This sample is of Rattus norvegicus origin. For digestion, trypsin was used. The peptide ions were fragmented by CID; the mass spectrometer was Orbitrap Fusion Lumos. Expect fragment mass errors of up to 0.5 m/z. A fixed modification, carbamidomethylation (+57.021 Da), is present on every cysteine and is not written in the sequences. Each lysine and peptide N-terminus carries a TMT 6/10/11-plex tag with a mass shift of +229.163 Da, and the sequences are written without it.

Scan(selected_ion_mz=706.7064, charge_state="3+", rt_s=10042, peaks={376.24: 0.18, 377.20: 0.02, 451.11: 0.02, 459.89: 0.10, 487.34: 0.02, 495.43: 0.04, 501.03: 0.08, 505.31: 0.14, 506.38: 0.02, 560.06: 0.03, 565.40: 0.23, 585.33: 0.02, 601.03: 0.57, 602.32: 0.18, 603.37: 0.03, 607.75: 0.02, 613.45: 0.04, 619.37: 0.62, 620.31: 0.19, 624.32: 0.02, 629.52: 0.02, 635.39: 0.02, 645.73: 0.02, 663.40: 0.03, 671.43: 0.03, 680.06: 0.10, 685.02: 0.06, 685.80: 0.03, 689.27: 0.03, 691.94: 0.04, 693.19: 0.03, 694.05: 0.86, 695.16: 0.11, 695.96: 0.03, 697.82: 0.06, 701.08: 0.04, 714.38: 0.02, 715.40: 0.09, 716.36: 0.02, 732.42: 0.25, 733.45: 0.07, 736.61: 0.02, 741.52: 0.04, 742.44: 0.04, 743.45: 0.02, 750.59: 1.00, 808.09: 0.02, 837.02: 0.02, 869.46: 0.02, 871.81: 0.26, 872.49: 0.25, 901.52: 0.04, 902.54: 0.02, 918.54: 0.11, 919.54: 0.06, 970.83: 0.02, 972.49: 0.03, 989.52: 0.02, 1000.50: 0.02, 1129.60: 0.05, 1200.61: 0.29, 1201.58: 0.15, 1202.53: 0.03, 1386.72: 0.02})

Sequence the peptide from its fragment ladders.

Since the precursor at m/z 706.7064 has charge 3+, its neutral mass is 2117.097 Da.

y series (read from the C-terminus; start 19.018, water plus a proton):
y1 376.24: +357.22 = K(+229.16)
y2 505.31: +129.07 = E
y3 619.37: +114.06 = N
y4 732.42: +113.05 = L/I
y5 918.54: +186.12 = W
Last y -> MH+ (whole peptide): 1199.56 = a gap (residues unknown)

b series (read from the N-terminus; start 1.007, a proton):
b ion 613.45: +612.44 = a gap (residues unknown)
b ion 742.44: +128.99 = E
b ion 1000.50: +258.06 = possibly E + E
b ion 1129.60: +129.10 = E
b ion 1200.61: +71.01 = A
b ion 1386.72: +186.11 = W

These steps get as far as <gap 612.44>E<gap 258.06>EAWLNEK, leaving the gaps open. Each L may be isoleucine.

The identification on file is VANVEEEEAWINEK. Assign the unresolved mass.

- (tmt)-VANV: calculated 612.380, observed 612.44
- EE: calculated 258.085, observed 258.06
The whole peptide comes to 2117.105 Da, against 2117.097 measured.

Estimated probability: 99%
Annotated peaks:
| m/z | ion |
|---|---|
| 750.59 | b11++ |
| 694.05 | b10++ |
| 619.37 | y3 |
| 601.03 | b9++ |
| 1200.61 | b9 |
| 871.81 | b13++ |
| 732.42 | y4 |
| 565.40 | b8++ |
| 620.31 | y3 isotope |
| 376.24 | y1 |
| 602.32 | y3-NH3 |
| 1201.58 | b9 isotope |
| 505.31 | y2 |
| 918.54 | y5 |
| 459.89 | y5++ |
| 680.06 | y9-H2O++ |
| 715.40 | y4-NH3 |
| 501.03 | b7++ |
| 733.45 | y4 isotope |
| 685.02 | b10-H2O++ |
| 919.54 | y5 isotope |
| 1129.60 | b8 |
| 495.43 | y6++ |
| 901.52 | y5-NH3 |
| 742.44 | b5 |
| 741.52 | b11-H2O++ |
| 613.45 | b4 |
| 560.06 | y7++ |
| 603.37 | y3-NH3 isotope |
| 716.36 | y4-NH3 isotope |
| 624.32 | y8++ |
| 506.38 | y2 isotope |
| 1000.50 | b7 |
| 902.54 | y5-NH3 isotope |
| 377.20 | y1 isotope |
| 1386.72 | b10 |